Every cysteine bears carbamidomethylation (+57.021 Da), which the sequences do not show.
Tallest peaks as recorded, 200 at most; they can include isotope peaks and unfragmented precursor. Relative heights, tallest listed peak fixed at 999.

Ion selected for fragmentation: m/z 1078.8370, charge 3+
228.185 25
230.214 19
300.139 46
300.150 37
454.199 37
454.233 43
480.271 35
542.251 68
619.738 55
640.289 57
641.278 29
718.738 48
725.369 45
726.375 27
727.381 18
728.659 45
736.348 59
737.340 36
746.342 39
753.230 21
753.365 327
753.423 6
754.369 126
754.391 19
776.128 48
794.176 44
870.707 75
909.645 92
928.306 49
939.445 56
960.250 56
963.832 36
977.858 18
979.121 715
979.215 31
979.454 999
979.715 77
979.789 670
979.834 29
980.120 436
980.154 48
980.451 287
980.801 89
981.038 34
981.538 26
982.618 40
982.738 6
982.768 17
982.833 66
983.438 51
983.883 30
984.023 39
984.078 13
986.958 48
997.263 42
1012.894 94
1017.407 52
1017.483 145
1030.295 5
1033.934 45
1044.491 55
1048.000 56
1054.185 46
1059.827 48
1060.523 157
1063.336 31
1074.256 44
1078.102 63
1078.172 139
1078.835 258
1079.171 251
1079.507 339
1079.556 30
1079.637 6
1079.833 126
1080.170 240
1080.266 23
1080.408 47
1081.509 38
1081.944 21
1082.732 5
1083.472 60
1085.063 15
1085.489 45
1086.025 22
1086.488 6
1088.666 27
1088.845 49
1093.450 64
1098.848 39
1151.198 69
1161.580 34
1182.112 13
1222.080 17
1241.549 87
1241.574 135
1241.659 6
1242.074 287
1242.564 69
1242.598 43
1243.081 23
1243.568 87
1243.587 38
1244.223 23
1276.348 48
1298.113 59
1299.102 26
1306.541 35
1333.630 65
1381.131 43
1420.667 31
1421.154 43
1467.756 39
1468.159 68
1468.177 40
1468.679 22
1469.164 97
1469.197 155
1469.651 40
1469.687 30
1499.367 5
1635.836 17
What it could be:
- DAIPENLPPLTADFAEDKDVCKNYQEAK[Carbamyl] (0.35)
Observed mass: 3233.489 Da
Peaks accounted for: 300.150 b3, 542.251 y8²⁺, 640.289 b6, 736.348 b7-NH3, 753.365 b7, 754.369 b7 iso1, 979.121 y25³⁺, 979.454 y25³⁺ iso1, 979.789 y25³⁺ iso2, 980.120 y25³⁺ iso3, 1078.835 parent³⁺, 1079.171 parent³⁺ iso1, 1079.507 parent³⁺ iso2, 1079.833 parent³⁺ iso3, 1083.472 y8, 1241.574 y21²⁺, 1242.074 y21²⁺ iso1, 1298.113 y22²⁺, 1468.177 y25²⁺, 1468.679 y25²⁺ iso1

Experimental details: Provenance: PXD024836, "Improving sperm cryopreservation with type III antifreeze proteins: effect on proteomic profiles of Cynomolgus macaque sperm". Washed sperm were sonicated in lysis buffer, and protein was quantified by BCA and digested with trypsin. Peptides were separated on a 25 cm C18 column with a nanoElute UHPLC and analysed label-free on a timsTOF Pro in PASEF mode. The sample: organism: Macaca fascicularis; material: sperm. Digestion of the proteins employed trypsin. MS used: timsTOF Pro.